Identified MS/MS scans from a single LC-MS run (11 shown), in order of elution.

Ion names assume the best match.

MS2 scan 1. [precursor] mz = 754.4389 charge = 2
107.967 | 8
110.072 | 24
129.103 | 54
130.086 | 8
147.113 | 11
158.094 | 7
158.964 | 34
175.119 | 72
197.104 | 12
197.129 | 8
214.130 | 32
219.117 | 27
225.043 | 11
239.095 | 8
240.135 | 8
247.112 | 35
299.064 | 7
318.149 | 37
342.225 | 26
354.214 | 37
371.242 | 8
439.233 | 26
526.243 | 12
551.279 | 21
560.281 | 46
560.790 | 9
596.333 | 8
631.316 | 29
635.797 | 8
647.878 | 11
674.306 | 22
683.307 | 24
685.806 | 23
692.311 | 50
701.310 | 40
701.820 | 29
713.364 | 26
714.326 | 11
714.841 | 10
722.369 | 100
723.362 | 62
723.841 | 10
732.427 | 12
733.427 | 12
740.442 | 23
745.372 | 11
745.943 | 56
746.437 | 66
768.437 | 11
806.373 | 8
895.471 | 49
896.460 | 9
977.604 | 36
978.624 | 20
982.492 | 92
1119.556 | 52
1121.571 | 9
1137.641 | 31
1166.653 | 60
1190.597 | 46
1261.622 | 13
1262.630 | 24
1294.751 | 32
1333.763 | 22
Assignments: 158.094: y1-NH3, 175.119: y1, 197.104: b2-NH3, 214.130: b2, 342.225: b3, 354.214: y3-NH3, 371.242: y3, 647.878: y12^2, 740.442: y7, 768.437: b7, 1137.641: b11, 1166.653: y11, 1294.751: y12, 1333.763: b13
Proposed peptides:
1. GRKPTVEVAAQPVR | 90%
Order not fixed by the main ion series: G1-R2, P4-E7, V8-Q11, P12-V13

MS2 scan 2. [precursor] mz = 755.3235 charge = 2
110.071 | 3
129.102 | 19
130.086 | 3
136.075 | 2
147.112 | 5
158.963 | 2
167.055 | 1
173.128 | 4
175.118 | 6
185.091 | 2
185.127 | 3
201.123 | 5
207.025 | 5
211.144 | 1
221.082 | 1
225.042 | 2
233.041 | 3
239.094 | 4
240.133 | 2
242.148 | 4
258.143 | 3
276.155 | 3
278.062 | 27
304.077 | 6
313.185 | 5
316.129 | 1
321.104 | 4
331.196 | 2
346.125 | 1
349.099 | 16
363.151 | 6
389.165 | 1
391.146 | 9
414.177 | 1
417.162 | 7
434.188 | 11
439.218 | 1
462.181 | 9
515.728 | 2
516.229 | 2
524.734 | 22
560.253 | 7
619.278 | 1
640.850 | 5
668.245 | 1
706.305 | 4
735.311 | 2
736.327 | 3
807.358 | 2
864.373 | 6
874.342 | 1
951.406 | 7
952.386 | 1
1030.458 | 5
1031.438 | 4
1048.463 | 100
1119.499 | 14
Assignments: 175.118: y1, 185.091: internal PS, 185.127: internal AL, 207.025: b2, 242.148: internal GAL, 278.062: b3, 313.185: internal GALA, 363.151: a4, 391.146: b4, 434.188: a5, 462.181: b5, 515.728: y11-H2O^2, 516.229: y11-H2O^2 13C, 524.734: y11^2, 560.253: y12^2, 619.278: y6, 706.305: y7, 807.358: y8, 864.373: y9, 951.406: y10, 1030.458: y11-H2O, 1031.438: y11-NH3, 1048.463: y11, 1119.499: y12
Proposed peptides:
1. C[+45.9877]GALAPSGTSSGANDR | 90%

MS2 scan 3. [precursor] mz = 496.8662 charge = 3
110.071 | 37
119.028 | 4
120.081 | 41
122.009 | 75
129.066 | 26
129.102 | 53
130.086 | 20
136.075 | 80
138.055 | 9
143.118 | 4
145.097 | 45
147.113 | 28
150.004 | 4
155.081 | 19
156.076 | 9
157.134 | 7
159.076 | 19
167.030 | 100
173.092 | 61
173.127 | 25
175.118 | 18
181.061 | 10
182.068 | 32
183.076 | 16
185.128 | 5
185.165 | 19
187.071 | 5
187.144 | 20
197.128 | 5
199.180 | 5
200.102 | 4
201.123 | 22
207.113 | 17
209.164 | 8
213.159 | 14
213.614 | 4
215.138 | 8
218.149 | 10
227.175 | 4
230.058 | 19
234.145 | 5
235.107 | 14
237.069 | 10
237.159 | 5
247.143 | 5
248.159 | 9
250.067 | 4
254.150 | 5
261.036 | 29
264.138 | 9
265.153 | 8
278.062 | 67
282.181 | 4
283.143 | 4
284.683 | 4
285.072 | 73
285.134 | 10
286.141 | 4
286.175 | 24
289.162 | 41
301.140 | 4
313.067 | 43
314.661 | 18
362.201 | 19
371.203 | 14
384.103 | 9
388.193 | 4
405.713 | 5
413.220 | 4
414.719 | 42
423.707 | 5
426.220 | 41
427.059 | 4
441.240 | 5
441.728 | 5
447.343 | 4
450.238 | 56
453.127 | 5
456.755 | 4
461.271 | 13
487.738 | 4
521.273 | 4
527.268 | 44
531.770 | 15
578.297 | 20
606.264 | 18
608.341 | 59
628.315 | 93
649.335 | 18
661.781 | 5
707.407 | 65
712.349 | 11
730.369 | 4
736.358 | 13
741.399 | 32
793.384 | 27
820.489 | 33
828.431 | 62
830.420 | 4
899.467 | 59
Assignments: 110.071: immonium H, 122.009: a1, 136.075: immonium Y, 159.076: internal AS, 173.127: internal SL-CO, 175.118: y1, 187.144: internal LT-CO, 197.128: internal LT-H2O, 201.123: internal SL, 207.113: internal YA-CO, 213.614: y4^2, 215.138: internal LT, 235.107: internal YA, 250.067: a2, 261.036: b2-NH3, 264.138: y5^2, 278.062: b2, 285.072: internal C[+45.9877]Y-CO, 289.162: y3, 313.067: internal C[+45.9877]Y, 314.661: y6^2, 362.201: y7-H2O^2, 371.203: y7^2, 384.103: internal C[+45.9877]YA, 405.713: y8-H2O^2, 414.719: y8^2, 426.220: y4, 427.059: b3, 441.728: y9-NH3^2, 450.238: y9^2, 527.268: y5, 531.770: y10^2, 606.264: y11^2, 628.315: y6, 661.781: y12-NH3^2, 741.399: y7, 828.431: y8, 899.467: y9
Proposed peptides:
1. C[+45.9877]QC[+45.9877]YASLTTHGGR | 90%

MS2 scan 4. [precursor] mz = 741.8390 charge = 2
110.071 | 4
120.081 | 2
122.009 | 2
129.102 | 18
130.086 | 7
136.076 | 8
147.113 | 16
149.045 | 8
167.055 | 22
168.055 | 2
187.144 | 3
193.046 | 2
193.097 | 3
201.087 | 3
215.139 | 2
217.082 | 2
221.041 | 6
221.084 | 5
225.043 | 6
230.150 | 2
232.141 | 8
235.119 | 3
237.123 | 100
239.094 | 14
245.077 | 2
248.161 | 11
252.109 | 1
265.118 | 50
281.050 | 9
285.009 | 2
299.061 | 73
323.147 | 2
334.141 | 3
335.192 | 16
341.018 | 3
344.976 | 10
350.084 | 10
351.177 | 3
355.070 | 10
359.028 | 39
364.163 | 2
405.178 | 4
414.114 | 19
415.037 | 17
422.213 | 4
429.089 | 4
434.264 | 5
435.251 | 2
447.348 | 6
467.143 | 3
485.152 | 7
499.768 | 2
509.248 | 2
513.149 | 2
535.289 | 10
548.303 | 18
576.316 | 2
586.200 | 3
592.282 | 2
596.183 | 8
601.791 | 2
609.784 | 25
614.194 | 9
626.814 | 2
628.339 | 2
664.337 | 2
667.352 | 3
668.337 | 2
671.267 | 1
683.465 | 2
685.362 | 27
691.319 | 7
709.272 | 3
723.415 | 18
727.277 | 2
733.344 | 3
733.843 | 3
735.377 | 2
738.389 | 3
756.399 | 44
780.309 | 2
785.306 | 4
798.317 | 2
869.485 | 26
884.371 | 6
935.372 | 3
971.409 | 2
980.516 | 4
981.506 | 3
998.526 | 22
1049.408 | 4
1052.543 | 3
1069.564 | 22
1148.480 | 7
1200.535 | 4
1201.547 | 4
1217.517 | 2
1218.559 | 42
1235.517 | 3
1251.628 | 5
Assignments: 110.071: immonium H, 129.102: y1-H2O, 130.086: y1-NH3, 136.076: immonium Y, 147.113: y1, 193.046: internal C[+45.9877]A-CO, 201.087: internal AE, 221.041: internal C[+45.9877]A, 230.150: y2-H2O, 237.123: a2, 248.161: y2, 252.109: internal HN, 265.118: b2, 323.147: internal AHN, 335.192: y3, 350.084: internal C[+45.9877]AE, 351.177: internal HNV, 414.114: b3, 422.213: internal AHNV, 434.264: y4, 467.143: b4-H2O, 485.152: b4, 499.768: y9^2, 513.149: internal YC[+45.9877]AE, 535.289: y10^2, 548.303: y5, 586.200: a5, 596.183: b5-H2O, 609.784: y11^2, 614.194: b5, 667.352: y6-H2O, 668.337: y6-NH3, 685.362: y6, 691.319: y12^2, 709.272: b6-H2O, 727.277: b6, 738.389: y7-H2O, 756.399: y7, 780.309: b7-H2O, 798.317: b7, 869.485: y8, 935.372: b8, 980.516: y9-H2O, 981.506: y9-NH3, 998.526: y9, 1049.408: b9, 1052.543: y10-NH3, 1069.564: y10, 1148.480: b10, 1217.517: b11-H2O, 1218.559: y11, 1235.517: b11
Proposed peptides:
1. TYC[+45.9877]AEIAHNVSTK | 90%

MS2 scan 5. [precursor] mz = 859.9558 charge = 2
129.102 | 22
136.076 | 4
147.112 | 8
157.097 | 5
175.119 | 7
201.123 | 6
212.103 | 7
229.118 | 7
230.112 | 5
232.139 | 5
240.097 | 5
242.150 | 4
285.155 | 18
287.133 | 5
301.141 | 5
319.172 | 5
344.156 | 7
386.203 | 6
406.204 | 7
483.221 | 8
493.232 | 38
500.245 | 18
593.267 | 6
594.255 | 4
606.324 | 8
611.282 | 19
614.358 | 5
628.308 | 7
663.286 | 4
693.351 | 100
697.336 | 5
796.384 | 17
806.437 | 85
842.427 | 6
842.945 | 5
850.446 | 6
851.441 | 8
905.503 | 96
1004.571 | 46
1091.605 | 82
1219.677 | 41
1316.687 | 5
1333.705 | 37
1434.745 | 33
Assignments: 129.102: a2, 157.097: b2, 175.119: y1, 201.123: internal IS, 212.103: internal QT-H2O, 230.112: internal QT, 232.139: y2, 285.155: b3, 287.133: internal GQT, 319.172: y3, 344.156: internal QTN, 386.203: b4, 406.204: y4, 483.221: b5-NH3, 493.232: y5, 500.245: b5, 606.324: y6, 611.282: b6-NH3, 628.308: b6, 693.351: y7, 806.437: y8, 851.441: prec-NH3^2, 905.503: y9, 1004.571: y10, 1091.605: y11, 1316.687: y13-NH3, 1333.705: y13, 1434.745: y14
Proposed peptides:
1. VGQTNQSVVISLSSSGR | 99%
Order not fixed by the main ion series: V1-G2

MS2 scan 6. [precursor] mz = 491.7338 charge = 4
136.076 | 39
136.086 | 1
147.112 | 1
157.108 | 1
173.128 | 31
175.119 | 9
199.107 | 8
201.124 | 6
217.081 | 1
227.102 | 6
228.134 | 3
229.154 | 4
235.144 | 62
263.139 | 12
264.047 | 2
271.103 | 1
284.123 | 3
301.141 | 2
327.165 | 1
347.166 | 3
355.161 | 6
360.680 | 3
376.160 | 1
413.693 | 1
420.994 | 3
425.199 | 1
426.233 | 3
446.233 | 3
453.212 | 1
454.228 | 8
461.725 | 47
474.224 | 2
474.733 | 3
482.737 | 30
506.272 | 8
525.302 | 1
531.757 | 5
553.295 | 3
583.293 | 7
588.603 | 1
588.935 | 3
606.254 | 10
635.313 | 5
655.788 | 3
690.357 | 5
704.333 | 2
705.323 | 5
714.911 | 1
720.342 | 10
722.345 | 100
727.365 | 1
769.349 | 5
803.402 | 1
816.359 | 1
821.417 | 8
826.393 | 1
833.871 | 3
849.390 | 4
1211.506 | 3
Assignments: 157.108: y1-H2O, 173.128: a2, 175.119: y1, 201.124: b2, 228.134: internal GAV, 284.123: internal PEG, 347.166: y3, 355.161: internal PEGA, 360.680: y6^2, 425.199: y7^2, 446.233: y4, 454.228: internal PEGAV, 474.733: y8^2, 531.757: y9^2, 553.295: internal PEGAVV, 583.293: y5, 588.603: y16^3, 606.254: y10^2, 655.788: y11^2, 705.323: y12^2, 720.342: y6, 769.349: y14^2, 833.871: y15^2, 849.390: y7, 1211.506: y10
Proposed peptides:
1. SIPEGAVVC[+45.9877]NVEHHVGDR | 90%

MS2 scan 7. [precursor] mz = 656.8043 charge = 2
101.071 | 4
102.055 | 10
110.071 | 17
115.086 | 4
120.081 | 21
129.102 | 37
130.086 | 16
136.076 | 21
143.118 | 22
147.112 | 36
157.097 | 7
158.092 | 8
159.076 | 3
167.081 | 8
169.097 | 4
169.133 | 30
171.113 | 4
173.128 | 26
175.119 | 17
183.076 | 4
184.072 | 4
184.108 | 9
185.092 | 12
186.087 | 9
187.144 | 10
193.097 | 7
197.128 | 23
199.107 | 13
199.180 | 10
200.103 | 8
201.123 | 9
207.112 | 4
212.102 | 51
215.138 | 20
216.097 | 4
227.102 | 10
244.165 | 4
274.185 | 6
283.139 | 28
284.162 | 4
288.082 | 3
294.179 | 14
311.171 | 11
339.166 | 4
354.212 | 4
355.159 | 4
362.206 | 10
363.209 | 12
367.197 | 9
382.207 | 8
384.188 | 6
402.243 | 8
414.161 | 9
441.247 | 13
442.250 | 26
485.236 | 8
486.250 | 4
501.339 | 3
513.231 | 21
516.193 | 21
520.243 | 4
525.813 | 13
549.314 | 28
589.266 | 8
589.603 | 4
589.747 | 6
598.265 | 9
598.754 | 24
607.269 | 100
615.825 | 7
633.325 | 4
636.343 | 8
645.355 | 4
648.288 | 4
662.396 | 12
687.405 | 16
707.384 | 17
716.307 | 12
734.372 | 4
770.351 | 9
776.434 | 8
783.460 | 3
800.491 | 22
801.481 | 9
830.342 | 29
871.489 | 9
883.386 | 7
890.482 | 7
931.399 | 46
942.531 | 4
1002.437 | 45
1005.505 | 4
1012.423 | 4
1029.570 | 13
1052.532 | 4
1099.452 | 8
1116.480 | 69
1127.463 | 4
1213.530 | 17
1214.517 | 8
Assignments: 129.102: y1-H2O, 130.086: y1-NH3, 136.076: immonium Y, 147.112: y1, 169.133: a2, 197.128: b2, 283.139: internal PNA, 311.171: b3, 354.212: a4, 367.197: y3, 382.207: b4, 384.188: internal PNAT, 516.193: y4, 598.265: y11-H2O^2, 598.754: y11-NH3^2, 607.269: y11^2, 648.288: prec-NH3^2, 716.307: y6, 931.399: y8, 1002.437: y9, 1099.452: y10-NH3, 1116.480: y10, 1213.530: y11
Proposed peptides:
1. VPNATNSLC[+45.9877]GYK | 90%

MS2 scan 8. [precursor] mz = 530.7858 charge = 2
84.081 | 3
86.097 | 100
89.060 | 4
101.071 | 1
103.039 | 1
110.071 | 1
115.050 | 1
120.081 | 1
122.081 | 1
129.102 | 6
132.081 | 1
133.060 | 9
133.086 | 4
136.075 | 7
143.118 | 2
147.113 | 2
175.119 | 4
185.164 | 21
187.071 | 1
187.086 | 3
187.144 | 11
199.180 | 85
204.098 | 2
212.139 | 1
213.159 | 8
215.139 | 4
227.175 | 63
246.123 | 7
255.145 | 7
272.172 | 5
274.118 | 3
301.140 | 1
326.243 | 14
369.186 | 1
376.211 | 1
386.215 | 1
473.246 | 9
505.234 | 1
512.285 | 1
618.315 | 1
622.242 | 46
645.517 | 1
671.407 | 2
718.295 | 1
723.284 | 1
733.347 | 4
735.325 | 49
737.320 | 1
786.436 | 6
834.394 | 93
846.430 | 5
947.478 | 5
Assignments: 86.097: immonium L/I, 175.119: y1, 185.164: internal IV-CO, 199.180: a2, 213.159: internal IV, 227.175: b2, 255.145: y2-NH3, 272.172: y2, 326.243: b3, 369.186: y3-NH3, 386.215: y3, 473.246: y4, 622.242: y5, 718.295: y6-NH3, 735.325: y6, 834.394: y7, 947.478: y8
Proposed peptides:
1. IIVIC[+45.9877]SNPR | 90%

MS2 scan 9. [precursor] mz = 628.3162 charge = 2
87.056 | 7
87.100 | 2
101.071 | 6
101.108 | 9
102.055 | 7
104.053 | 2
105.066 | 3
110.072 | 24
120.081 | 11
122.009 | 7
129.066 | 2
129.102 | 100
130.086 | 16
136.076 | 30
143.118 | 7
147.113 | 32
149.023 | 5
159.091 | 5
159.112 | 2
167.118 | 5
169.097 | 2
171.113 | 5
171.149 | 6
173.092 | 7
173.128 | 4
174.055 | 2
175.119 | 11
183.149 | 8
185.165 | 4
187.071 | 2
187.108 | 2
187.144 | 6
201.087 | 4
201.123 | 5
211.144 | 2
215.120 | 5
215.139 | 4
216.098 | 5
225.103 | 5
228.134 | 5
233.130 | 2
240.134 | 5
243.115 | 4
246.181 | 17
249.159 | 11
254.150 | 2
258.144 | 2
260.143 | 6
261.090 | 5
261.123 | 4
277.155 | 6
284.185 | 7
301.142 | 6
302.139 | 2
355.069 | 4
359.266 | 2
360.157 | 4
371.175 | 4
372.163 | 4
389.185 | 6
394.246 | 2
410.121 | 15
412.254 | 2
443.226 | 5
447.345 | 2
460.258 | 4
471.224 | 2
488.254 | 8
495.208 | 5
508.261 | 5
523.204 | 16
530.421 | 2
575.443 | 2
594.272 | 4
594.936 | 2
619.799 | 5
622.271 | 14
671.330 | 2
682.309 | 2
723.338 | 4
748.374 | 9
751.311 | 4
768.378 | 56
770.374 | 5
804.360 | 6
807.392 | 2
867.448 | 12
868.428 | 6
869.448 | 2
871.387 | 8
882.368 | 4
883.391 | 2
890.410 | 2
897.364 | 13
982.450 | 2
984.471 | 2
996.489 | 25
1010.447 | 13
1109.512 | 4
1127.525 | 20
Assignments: 101.108: a1, 102.055: immonium E, 104.053: immonium M, 129.102: y1-H2O, 130.086: y1-NH3, 136.076: immonium Y, 147.113: y1, 243.115: b2-NH3, 246.181: y2, 260.143: b2, 359.266: y3, 360.157: internal MEV, 371.175: b3-H2O, 372.163: b3-NH3, 389.185: b3, 410.121: internal PYC[+45.9877], 460.258: a4, 471.224: b4-NH3, 488.254: b4, 508.261: y4, 523.204: internal PYC[+45.9877]I, 619.799: prec-NH3^2, 622.271: internal PYC[+45.9877]IV, 671.330: y5, 748.374: b6, 768.378: y6, 867.448: y7, 897.364: b7, 982.450: a8, 996.489: y8, 1010.447: b8, 1109.512: b9, 1127.525: y9
Proposed peptides:
1. KMEVPYC[+45.9877]IVK | 90%

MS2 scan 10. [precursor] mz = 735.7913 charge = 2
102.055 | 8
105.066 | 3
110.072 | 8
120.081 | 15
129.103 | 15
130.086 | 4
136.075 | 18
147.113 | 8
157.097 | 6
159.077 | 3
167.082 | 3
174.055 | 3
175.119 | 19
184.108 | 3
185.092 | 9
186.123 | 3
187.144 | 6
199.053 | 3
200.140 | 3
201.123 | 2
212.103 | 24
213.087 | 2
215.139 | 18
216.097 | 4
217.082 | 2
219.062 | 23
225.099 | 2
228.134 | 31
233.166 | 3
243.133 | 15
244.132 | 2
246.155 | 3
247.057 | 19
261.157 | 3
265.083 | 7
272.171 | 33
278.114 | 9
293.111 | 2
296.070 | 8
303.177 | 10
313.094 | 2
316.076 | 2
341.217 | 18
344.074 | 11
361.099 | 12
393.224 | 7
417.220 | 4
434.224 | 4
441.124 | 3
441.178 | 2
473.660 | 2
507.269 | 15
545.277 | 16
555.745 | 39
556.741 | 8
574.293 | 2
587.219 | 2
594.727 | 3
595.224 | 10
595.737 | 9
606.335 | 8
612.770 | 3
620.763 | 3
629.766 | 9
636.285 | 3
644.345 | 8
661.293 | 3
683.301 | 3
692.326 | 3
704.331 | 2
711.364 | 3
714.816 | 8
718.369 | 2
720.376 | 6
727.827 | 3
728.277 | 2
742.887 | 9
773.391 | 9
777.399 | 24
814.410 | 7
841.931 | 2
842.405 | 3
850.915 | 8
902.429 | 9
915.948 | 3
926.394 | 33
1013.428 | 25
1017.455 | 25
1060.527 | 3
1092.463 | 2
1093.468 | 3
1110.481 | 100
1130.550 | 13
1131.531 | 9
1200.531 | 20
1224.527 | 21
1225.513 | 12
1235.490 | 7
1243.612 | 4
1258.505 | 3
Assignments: 120.081: immonium F, 157.097: internal PS-CO, 167.082: internal PS-H2O, 175.119: y1, 184.108: internal PN-CO, 185.092: internal PS, 212.103: internal PN, 219.062: a2, 246.155: y2, 247.057: b2, 344.074: b3-NH3, 361.099: b3, 393.224: y3, 441.124: b4-NH3, 507.269: y4, 555.745: y10^2, 606.335: y5, 612.770: y11^2, 661.293: y12^2, 720.376: y6, 777.399: y7, 926.394: y8, 1013.428: y9, 1092.463: y10-H2O, 1110.481: y10, 1224.527: y11
Proposed peptides:
1. C[+45.9877]PNPSC[+45.9877]GNVNFAR | 90%

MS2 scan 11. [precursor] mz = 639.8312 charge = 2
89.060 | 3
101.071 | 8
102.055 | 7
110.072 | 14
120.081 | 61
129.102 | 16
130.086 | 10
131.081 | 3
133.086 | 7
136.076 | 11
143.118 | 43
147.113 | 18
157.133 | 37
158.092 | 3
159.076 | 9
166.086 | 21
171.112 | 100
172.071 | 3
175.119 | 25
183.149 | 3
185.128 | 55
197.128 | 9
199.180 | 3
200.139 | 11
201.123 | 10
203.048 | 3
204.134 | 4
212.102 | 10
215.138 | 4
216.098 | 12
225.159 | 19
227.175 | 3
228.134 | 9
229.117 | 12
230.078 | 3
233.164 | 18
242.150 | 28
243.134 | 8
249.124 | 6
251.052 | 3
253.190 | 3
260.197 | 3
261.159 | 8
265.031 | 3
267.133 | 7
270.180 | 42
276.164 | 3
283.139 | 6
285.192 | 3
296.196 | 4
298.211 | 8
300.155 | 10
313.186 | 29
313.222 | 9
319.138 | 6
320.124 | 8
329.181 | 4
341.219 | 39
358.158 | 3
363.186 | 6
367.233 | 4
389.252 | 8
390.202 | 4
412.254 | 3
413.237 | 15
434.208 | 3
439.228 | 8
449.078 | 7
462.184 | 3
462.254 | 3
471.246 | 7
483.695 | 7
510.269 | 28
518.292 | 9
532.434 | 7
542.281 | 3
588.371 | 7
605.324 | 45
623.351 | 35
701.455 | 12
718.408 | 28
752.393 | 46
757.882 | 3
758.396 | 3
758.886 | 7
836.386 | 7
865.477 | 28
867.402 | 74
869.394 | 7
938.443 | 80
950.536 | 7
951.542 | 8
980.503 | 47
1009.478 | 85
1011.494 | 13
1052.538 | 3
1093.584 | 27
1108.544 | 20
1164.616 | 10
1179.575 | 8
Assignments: 102.055: immonium E, 143.118: a2, 158.092: y1-NH3, 171.112: b2, 175.119: y1, 242.150: internal AVA, 270.180: b3, 276.164: y2, 313.186: internal AVAA, 313.222: a4, 341.219: b4, 389.252: y3, 412.254: b5, 434.208: y7^2, 518.292: y4, 605.324: y5, 718.408: y6, 867.402: y7, 938.443: y8, 1009.478: y9, 1108.544: y10, 1179.575: y11
Proposed peptides:
1. VAVAAC[+45.9877]ISEITR | 90%

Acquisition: The sample was obtained from Arabidopsis thaliana. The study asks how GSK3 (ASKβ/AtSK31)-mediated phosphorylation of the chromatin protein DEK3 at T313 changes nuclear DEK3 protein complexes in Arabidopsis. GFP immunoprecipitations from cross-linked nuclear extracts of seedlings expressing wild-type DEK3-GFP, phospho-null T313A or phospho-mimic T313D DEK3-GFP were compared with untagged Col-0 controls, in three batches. Conditions of this sample: material: seedling nuclei; time: 10 days old; genotype: DEK3 T313A-GFP (phospho-null); treatment: GFP immunoprecipitation; extract: anti-GFP pull-down of cross-linked nuclear extract. Proteolysis: trypsin. Tandem mass spectra were obtained on Q Exactive by means of HCD fragmentation.